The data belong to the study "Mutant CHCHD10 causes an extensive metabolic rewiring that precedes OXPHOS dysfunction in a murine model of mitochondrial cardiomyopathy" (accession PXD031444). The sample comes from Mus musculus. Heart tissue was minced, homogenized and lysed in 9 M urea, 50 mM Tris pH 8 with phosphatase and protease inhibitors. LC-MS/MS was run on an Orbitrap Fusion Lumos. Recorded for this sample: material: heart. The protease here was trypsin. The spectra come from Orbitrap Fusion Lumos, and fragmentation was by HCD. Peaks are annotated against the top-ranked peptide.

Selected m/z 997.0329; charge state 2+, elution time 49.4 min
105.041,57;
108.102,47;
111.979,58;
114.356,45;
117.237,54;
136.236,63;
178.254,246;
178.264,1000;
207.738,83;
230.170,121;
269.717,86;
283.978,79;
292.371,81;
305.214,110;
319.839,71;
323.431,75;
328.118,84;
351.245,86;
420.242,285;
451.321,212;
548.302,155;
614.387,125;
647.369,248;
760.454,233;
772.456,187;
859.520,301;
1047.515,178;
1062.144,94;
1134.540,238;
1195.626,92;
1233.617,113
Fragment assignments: [(305.214, "tag ion"), (420.242, "b1"), (451.321, "y1"), (548.302, "b2"), (614.387, "y2"), (647.369, "b3"), (760.454, "b4"), (772.456, "y4"), (859.520, "b5"), (1047.515, "y6"), (1134.540, "y7"), (1233.617, "y8")]
Matches:
1) (tmtpro)-DQVLVSC(cam)DTGYK(tmtpro), probability 99%
Formula: C74[13C]14H143N17[15N]4O28S
Error: +1.5 ppm
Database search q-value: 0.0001
Protein match: Mannan-binding lectin serine protease 1 (Masp1, P98064)
Organism: Mus musculus
Observed mass: 1992.051 Da
Residues whose order the peaks leave open: C7-D8, T9-G10